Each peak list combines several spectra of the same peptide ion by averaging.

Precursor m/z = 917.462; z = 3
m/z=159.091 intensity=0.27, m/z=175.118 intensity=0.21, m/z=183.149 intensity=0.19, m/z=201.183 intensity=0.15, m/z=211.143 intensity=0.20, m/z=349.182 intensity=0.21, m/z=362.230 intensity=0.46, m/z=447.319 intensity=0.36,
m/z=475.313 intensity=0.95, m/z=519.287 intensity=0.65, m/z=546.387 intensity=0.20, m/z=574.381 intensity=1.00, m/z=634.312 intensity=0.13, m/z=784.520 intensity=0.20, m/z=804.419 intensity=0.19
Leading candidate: [+304.2054]-GLVPLVGSNN[+0.9840]ESWC[+57.0215]QGLDGLSSR
Posterior probability: 30%
Also possible: [+304.2054]-GLVPLVGSN[+0.9840]NESWC[+57.0215]QGLDGLSSR (prob. 30%); [+304.2054]-GLVPLVGSNNESWC[+57.0215]Q[+0.9840]GLDGLSSR (prob. 25%)
The site of the modification is ambiguous.
Protein match: Fructose-bisphosphate aldolase 2, chloroplastic (FBA2, Q944G9) | Protein positions: 150-172 | Protein's organism: Arabidopsis thaliana
Assigned peaks (first sequence):
- 175.12: y1
- 349.18: y3
- 519.29: y5
- 634.31: y6
- 804.42: y8
- 362.23: b1
- 475.31: b2
- 574.38: b3
- 784.52: b5
- 447.32: a2
- 546.39: a3
- 183.15: PL-CO internal
- 211.14: PL internal
- 159.09: Imm-W

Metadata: This one is from Arabidopsis thaliana. For these spectra the fragmentation method was HCD.